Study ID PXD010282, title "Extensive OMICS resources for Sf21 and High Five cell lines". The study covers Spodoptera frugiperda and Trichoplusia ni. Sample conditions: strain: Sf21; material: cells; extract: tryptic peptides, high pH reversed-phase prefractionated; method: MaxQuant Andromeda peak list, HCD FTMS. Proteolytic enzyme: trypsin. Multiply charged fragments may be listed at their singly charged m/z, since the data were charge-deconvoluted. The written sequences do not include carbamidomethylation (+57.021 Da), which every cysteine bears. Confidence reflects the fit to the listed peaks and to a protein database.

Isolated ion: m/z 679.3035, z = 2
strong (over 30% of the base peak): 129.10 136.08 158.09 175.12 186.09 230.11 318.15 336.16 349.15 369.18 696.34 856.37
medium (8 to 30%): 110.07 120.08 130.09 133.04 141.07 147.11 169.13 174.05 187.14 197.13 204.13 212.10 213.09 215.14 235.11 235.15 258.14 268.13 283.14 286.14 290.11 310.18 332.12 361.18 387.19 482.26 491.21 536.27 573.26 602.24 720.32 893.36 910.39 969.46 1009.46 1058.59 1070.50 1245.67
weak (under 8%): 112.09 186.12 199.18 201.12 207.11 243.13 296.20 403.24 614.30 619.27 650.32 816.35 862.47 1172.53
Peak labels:
147.11  y1+ +K
204.13  y2+ +G
491.21  y5+ +GDD
619.27  y6+ +Q
720.32  y7+ +T
910.39  y8+ +W(+3.99)
1009.46  y9+ +V
1172.53  y10+ +Y
186.09  b2+ +NA
349.15  b3+ +Y
129.10  y1-H2O+
130.09  y1-NH3+
186.12  y2-H2O+
602.24  y6-NH3+
893.36  y8-NH3+
332.12  b3-NH3+
158.09  a2+
136.08  immonium Y
Hits:
1. NAYVW(+3.99)TQGDDGK - 90%
Calculated monoisotopic mass: 1356.5946 Da
Mass error: -1.6 ppm
Bond coverage: 8 of 11
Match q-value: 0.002
Neutral mass: 1356.592 Da